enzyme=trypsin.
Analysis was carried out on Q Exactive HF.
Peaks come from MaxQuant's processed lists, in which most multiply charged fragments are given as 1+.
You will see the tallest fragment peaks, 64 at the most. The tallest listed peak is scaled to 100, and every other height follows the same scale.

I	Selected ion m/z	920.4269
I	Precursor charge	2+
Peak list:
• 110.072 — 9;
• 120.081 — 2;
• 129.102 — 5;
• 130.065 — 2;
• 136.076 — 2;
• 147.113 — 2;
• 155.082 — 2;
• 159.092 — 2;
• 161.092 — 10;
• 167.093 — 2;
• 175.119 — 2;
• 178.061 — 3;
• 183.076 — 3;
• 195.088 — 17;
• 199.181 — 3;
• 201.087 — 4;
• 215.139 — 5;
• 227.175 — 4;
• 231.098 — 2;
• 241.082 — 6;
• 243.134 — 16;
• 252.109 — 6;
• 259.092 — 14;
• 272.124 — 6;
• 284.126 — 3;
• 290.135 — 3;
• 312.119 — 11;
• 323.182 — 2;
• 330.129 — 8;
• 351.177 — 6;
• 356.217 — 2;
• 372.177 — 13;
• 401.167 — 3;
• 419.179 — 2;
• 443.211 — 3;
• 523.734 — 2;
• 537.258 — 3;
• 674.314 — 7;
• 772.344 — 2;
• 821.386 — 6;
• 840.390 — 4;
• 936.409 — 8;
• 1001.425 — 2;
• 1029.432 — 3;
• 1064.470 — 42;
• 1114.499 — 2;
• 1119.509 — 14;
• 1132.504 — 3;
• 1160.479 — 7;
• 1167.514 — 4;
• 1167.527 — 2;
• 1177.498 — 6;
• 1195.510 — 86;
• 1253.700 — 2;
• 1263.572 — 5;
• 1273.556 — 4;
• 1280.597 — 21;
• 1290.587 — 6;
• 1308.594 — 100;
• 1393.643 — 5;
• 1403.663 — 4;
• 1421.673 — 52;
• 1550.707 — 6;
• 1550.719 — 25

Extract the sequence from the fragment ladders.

Precursor m/z 920.4269, charge 2+, neutral mass 1838.839 Da.

From the C-terminus, the y series, with water plus one proton (19.018) as its origin:
y2 161.092: +142.074 = maybe A + A
y3 290.135: +129.043 = E
y4 419.179: +129.044 = E
Subtracting the last y ion from MH+: 1420.67 = residues left unassigned

b series, read from the N-terminus, starting from a proton (1.007):
b2 195.088: +194.081 = tentatively G + H, order unknown
b3 252.109: +57.021 = G
b4 351.177: +99.068 = V
b5 537.258: +186.081 = W
b6 674.314: +137.056 = H
b7 821.386: +147.072 = F
b8 936.409: +115.023 = D
b9 1064.470: +128.061 = Q
b10 1195.510: +131.040 = M
b11 1308.594: +113.084 = L/I
b12 1421.673: +113.079 = L/I
b13 1550.719: +129.046 = E
From the end of the b ladder to the whole peptide (MH+, less water): 271.12 = tentatively D + R, order unknown

Reading, N- to C-terminus: [194.081 Da]GVWHFDQMLLEE[142.074 Da] (unresolved stretches are given as masses). Read L as L or I.

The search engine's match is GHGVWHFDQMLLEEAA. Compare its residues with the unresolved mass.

GH weighs 194.080, for the gap of 194.081.
AA weighs 142.074, for the gap of 142.074.
Calculated mass 1838.841 Da; observed 1838.839 Da.

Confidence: 99%
Peaks accounted for: y2 = 161.09 | y3 = 290.14 | y4 = 419.18 | b2 = 195.09 | b3 = 252.11 | b4 = 351.18 | b5 = 537.26 | b6 = 674.31 | b7 = 821.39 | b8 = 936.41 | b9 = 1064.47 | b10 = 1195.51 | b11 = 1308.59 | b12 = 1421.67 | b13 = 1550.72 | b14++ = 840.39 | y3-H2O = 272.12 | y4-H2O = 401.17 | b9-H2O++ = 523.73 | b10-H2O = 1177.50 | b11-H2O = 1290.59 | b12-H2O = 1403.66 | a2 = 167.09 | a4 = 323.18 | a10 = 1167.51 | a11 = 1280.60 | internal EA-H2O = 183.08 | internal LL-CO = 199.18 | internal EA = 201.09 | internal LE-CO = 215.14 | internal LL = 227.18 | internal EE-CO = 231.10 | internal EE-H2O = 241.08 | internal LE = 243.13 | internal EE = 259.09 | internal EEA-H2O = 312.12 | internal EEA = 330.13 | internal LLE = 356.22 | internal LEE = 372.18 | internal LEEA = 443.21 | imm. H = 110.07 | imm. F = 120.08 | imm. W = 159.09